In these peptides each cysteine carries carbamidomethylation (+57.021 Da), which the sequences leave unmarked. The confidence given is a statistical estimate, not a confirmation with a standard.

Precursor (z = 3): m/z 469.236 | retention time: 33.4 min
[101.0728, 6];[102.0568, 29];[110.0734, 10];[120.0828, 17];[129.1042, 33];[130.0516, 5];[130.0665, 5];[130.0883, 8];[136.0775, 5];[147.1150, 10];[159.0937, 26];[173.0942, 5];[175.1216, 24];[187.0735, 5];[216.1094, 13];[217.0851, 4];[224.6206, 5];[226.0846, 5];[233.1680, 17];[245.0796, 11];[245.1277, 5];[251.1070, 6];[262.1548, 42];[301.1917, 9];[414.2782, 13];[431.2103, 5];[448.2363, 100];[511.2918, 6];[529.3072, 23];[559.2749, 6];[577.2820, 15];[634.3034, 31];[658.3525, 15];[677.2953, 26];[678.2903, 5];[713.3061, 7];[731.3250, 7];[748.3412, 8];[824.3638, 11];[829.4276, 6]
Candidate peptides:
- KTALDENGEWSR | 0.99
Mods: none; Formula: C59H92N18O22; Theoretical neutral mass: 1404.6634 Da; Matched intensity: 69%; Bonds covered: 9 of 11; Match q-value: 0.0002; Species: Brochothrix thermosphacta; Measured neutral mass: 1404.686 Da; Order taken from the database: K1-A3
Peak assignments: {"448.2363": "y3", "262.1548": "y2", "634.3034": "y5", "102.0568": "imm(E)", "159.0937": "imm(W)", "175.1216": "y1", "529.3072": "b5", "577.2820": "y4", "658.3525": "b6", "216.1094": "y3-17^2+", "414.2782": "b4", "245.0796": "internal-DE", "301.1917": "b3", "748.3412": "y6", "731.3250": "y6-17", "511.2918": "b5-18", "559.2749": "y4-18", "224.6206": "y3^2+", "173.0942": "internal-TA", "431.2103": "y3-17", "187.0735": "internal-GE", "245.1277": "y2-17", "217.0851": "internal-DE-28"}

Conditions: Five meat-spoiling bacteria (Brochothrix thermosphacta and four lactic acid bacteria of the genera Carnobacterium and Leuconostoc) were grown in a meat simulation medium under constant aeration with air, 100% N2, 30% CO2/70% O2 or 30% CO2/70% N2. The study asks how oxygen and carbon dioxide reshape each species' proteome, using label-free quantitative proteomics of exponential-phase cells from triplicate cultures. Conditions of this sample: material: bacterial cells; medium: meat simulation medium; time: exponential growth phase. The peptides come from proteins digested with trypsin. Fragmentation was carried out by HCD, with Q Exactive HF-X as the instrument.